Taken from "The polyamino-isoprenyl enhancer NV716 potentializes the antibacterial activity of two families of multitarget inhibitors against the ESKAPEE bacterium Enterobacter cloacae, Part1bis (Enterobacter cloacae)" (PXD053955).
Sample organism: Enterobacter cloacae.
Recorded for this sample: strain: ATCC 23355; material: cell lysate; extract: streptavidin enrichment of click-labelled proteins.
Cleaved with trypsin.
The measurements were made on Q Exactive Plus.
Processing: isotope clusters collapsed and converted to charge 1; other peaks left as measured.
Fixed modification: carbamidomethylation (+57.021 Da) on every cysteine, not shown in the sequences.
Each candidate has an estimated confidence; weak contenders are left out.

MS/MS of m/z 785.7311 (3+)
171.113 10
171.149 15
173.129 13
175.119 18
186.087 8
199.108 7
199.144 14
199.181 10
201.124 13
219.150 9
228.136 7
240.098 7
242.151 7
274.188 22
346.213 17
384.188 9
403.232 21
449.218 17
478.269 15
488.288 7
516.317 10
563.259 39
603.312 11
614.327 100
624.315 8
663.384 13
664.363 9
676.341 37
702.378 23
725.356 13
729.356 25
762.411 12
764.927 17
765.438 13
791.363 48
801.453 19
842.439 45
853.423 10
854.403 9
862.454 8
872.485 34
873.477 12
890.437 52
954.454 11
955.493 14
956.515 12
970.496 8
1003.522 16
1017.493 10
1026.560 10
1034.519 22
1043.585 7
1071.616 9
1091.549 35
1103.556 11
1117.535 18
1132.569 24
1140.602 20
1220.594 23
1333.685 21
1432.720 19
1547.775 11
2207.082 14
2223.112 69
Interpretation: VVFVCSPNNPTGQIIDPQDVR - confident, 99%
Modifications: only the fixed ones; Chemical formula: C102H163N29O33S; Theoretical neutral mass: 2354.1689 Da; Precursor mass error: +1.1 ppm; Share of listed intensity explained: 26%; Cleavages seen: 10 of 20; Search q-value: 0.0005; Organism: Enterobacter cloacae; Neutral mass: 2354.171 Da; Stretches of unproven order: V4-N9, P10-T11, G12-Q13, P17-D19
Interpreted peaks: y1 (175.119); y2 (274.188); y5 (614.327); y6 (729.356); y7 (842.439); y8^2 (478.269); y10 (1140.602); b2 (199.144); b3 (346.213); b9 (1017.493); a2 (171.149); internal PTGQ (384.188)